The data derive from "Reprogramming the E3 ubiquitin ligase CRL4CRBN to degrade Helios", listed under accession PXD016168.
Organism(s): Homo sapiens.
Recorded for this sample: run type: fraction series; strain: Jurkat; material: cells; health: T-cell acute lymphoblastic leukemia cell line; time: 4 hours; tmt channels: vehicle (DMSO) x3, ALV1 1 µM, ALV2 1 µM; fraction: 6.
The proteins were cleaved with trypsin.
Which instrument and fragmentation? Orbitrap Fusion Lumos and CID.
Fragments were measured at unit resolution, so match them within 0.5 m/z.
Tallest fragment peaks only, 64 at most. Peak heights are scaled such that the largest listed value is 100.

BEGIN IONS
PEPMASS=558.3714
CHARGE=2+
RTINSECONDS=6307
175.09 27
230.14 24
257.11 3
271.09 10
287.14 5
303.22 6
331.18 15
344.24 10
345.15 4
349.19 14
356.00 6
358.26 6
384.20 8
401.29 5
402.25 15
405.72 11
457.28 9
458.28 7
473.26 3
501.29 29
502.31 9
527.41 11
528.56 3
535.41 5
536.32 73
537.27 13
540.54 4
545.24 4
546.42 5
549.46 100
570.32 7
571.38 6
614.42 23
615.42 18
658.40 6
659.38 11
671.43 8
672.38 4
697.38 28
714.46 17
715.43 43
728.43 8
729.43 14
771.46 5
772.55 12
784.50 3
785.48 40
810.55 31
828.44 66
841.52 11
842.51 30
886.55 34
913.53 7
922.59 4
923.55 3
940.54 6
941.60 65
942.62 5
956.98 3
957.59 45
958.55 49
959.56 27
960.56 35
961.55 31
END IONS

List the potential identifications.
1. [TMT6plex]-TAVLTLIR (0.99)

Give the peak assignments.
y1 at 175.09, y2-NH3 at 271.09, a1 at 303.22, b1 at 331.18, y3 at 401.29, b2 at 402.25, a3 at 473.26, b3 at 501.29, y4 at 502.31, prec-H2O 2+ at 549.46, b4 at 614.42, y5 at 615.42, b5-H2O or y6-NH3 at 697.38, y6 at 714.46, b5 at 715.43, y7 at 785.48, b6-H2O at 810.55, b6 at 828.44, b7 at 941.60, b7 M+1 at 942.62

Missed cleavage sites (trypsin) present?
Zero.